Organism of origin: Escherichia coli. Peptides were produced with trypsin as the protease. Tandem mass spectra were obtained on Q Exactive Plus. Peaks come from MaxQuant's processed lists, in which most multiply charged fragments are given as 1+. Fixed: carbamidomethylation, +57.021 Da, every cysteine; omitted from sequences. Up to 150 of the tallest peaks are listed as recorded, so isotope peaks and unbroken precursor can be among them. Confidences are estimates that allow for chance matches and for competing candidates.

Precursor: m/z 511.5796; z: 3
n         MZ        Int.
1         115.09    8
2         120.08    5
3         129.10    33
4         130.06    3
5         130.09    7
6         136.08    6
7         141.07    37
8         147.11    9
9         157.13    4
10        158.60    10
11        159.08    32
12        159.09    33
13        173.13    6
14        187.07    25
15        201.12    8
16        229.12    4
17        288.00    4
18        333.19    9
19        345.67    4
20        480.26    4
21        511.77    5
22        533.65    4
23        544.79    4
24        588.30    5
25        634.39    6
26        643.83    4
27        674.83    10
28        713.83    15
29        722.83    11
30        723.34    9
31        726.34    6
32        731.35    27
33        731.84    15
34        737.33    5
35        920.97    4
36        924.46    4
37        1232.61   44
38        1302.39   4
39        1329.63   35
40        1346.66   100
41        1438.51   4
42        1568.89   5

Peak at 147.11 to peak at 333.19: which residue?
Taking the difference yields 186.08, in agreement with tryptophan (W), residue mass 186.08.

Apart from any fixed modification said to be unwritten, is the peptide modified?
No, nothing to report.

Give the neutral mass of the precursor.
It comes to 1531.717 Da, via (m/z − 1.00728) × 3.

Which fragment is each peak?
[(129.10, "y1-H2O"), (130.09, "y1-NH3"), (147.11, "y1"), (159.08, "a2"), (159.09, "W immonium"), (187.07, "b2"), (333.19, "y2"), (480.26, "y7(2+)"), (544.79, "y8(2+)"), (588.30, "y9(2+)"), (722.83, "y12-NH3(2+)"), (731.35, "y12(2+)"), (731.84, "y12(2+) iso1"), (1232.61, "y10"), (1329.63, "y11-NH3"), (1346.66, "y11")]

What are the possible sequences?
ADNGSEGLRNWWK (99%)

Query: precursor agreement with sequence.
Since the calculated m/z is 511.5795, the error works out to +0.1 ppm.

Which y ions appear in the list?
y1, y2, y7, y8, y9, y10, y11 and y12.